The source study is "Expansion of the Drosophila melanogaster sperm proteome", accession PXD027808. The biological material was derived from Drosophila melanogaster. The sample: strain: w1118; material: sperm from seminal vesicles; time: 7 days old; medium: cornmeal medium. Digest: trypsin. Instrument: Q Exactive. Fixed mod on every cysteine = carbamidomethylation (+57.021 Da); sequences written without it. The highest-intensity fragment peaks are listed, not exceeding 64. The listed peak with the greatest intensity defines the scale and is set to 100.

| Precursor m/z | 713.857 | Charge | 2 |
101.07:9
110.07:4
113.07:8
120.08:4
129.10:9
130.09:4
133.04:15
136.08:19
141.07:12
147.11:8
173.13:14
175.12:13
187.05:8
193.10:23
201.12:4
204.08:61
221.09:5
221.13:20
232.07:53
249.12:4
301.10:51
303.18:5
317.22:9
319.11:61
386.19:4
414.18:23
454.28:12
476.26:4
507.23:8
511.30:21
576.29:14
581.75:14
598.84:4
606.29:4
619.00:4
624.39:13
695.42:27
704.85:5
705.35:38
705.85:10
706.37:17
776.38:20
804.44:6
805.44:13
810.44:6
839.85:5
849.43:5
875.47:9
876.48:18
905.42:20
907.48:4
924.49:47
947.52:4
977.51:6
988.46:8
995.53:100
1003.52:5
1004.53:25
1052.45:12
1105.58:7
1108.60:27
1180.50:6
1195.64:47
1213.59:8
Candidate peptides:
1. CASIANDALGHGLK (99%)
Formula: C59H99N19O20S
Calculated mass: 1425.7034 Da
Matched intensity: 63%
From protein: Aconitate hydratase, mitochondrial (mAcon2, Q8T4D6)
Residues: 394-407
Protein's organism: Drosophila melanogaster
Measured neutral mass: 1425.699 Da
Residues the ladder does not order: C1-A2, G12-L13
Annotation: H immonium (110.07); y1-H2O (129.10); y1-NH3 (130.09); a1 (133.04); y1 (147.11); SI-CO internal (173.13); SI internal (201.12); a2 (204.08); b2 (232.07); b3-H2O (301.10); y3 (317.22); b3 (319.11); b4-H2O (414.18); y4 (454.28); y5 (511.30); y6 (624.39); y7 (695.42); p-H2O²⁺ (704.85); p-NH3²⁺ (705.35); y8 (810.44); y9 (924.49); y10-H2O (977.51); y10 (995.53); y11 (1108.60); y12 (1195.64)
Probably co-isolated: TFQM(+15.99)EAECLQR, 2+, precursor 714.81. Ions: y1 (175.12); b2 (249.12); y2 (303.18); y4 (576.29); y6 (776.38); y7 (905.42); y8 (1052.45); y9 (1180.50)